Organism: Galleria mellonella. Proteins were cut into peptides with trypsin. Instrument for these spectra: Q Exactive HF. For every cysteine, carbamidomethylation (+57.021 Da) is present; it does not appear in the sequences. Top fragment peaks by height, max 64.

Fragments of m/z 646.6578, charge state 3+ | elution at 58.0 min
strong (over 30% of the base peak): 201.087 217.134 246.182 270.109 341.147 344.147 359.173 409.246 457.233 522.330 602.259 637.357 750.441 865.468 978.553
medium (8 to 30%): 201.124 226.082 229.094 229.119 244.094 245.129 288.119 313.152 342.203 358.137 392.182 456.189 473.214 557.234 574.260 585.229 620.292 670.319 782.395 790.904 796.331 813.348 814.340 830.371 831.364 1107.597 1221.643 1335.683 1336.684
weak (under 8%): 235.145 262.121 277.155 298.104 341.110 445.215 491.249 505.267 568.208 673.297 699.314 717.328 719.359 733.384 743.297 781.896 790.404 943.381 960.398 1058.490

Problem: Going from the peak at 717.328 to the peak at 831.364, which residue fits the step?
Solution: It works out to 114.036, which fits asparagine (N) (residue mass 114.043).

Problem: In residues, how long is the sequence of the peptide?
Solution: It has 17 residues.

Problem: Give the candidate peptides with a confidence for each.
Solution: AESAPFNNELDLDLYVK
Assignment confidence: very strong, 99%
Competing matches: nothing close

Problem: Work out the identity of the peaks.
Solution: 865.47: y7, 201.09: b2, 978.55: y8, 270.11: b3-H2O, 750.44: y6, 602.26: internal PFNNE, 637.36: y5, 359.17: internal PFN, 344.15: internal DLD, 217.13: internal PF-CO, 457.23: internal LDLD, 409.25: y3, 522.33: y4, 341.15: b4-H2O, 246.18: y2, 288.12: b3, 245.13: internal PF, 229.12: internal LD, 473.21: internal PFNN, 201.12: internal LD-CO, 392.18: internal DLY, 813.35: b8-H2O, 831.36: b8, 814.34: b8-NH3, 1107.60: y9, 244.09: internal NE, 1221.64: y10, 358.14: internal NNE, 342.20: internal LDL, 782.40: y13-NH3^2 M+1, 790.90: y13^2 M+1, 226.08: internal NE-H2O, 229.09: internal NN, 1336.68: y11 M+1, 1335.68: y11, 277.16: internal LY, 491.25: internal DLYV, 790.40: y13^2, 505.27: internal LDLY, 781.90: y13-NH3^2, 699.31: b7-H2O, 943.38: b9-NH3, 262.12: internal FN, 717.33: b7

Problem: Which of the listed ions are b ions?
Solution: b2, b3, b7 and b8.

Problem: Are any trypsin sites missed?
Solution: Count: 0.